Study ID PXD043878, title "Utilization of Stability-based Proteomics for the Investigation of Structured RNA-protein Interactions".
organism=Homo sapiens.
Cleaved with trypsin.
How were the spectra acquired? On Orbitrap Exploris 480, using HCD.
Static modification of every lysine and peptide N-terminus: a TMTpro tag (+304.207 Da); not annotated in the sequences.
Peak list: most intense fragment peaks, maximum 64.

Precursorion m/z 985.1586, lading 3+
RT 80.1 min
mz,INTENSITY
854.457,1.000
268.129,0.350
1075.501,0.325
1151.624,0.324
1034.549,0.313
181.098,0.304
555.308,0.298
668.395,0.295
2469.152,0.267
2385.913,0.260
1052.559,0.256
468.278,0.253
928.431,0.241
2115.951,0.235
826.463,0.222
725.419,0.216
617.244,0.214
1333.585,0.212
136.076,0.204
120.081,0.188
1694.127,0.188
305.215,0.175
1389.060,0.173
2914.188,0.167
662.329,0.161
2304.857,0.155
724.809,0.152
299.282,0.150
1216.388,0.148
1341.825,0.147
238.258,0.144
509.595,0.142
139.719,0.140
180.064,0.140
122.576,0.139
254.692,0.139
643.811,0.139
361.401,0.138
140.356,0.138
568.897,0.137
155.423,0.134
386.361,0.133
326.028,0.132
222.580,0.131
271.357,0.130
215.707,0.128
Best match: YSIGEPTVPSTLAEEFTYNPFMR
Estimated confidence: 90%
PTMs: only the fixed ones
Molecular formula: C129[13C]7H202N28[15N]2O41S
Precursor error: -0.0 ppm
Explained intensity: 49%
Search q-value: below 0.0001
Source protein: Hydroxyacylglutathione hydrolase, mitochondrial (HAGH, Q16775)
Residues: 252-274
Residues whose order the peaks leave open: P6-T7, P9-A13, T17-R23
Fragment matches: 120.081 imm F | 136.076 imm Y | 305.215 whole tag | 468.278 b1+ | 555.308 b2+ | 668.395 b3+ | 725.419 b4+ | 826.463 a5+ | 854.457 b5+ | 928.431 y7+ | 1034.549 b7-H2O+ | 1052.559 b7+ | 1075.501 y8+ | 1151.624 b8+ | 1333.585 y10+ | 2469.152 y22-NH3+